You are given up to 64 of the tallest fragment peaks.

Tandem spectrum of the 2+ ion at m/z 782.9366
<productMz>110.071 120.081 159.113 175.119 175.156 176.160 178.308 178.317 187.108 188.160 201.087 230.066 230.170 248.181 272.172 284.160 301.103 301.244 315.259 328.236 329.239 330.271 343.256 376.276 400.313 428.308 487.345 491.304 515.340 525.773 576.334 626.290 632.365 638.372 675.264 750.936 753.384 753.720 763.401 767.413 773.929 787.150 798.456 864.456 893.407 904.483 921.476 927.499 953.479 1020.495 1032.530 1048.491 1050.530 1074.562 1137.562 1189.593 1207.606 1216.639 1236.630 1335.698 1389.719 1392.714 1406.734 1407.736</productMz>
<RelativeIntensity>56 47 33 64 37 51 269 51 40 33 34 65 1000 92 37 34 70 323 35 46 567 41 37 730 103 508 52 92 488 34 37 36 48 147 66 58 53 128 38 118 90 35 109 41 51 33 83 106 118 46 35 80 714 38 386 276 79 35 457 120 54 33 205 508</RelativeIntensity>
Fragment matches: 376.276 is y1, 491.304 is y2, 638.372 is y3, 767.413 is y4, 953.479 is y6, 1050.530 is y7, 525.773 is y7(2+), 1137.562 is y8, 1236.630 is y9, 329.239 is b1, 428.308 is b2, 515.340 is b3, 798.456 is b6, 927.499 is b7, 1074.562 is b8, 1189.593 is b9, 1032.530 is y7-H2O, 301.244 is a1, 400.313 is a2, 487.345 is a3, 773.929 is prec-H2O(2+), 159.113 is int(VS-CO), 187.108 is int(VS), 284.160 is int(VSP), 675.264 is int(PGEEFD), 120.081 is immonium F, 230.170 is whole tag
Peptide matches:
- [+229.1629]-VVSPGEEFDK[+229.1629] | confident
Modified residues: a TMT 6/10/11-plex tag on the N-terminus and a TMT 6/10/11-plex tag on K10 | Chemical formula: C65[13C]8H115N13[15N]2O22 | Monoisotopic mass: 1563.8550 Da | Explained intensity: 70% | Measured neutral mass: 1563.859 Da

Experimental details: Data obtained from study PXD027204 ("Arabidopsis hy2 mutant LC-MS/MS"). Organism: Arabidopsis thaliana. Experimental condition: strain: Col-4; material: seedlings; genotype: wild type; medium: half-strength Murashige and Skoog, 1% sucrose, agar; fraction: 5. The protease here was trypsin. Fragmentation by HCD; spectra measured on Orbitrap Fusion Lumos.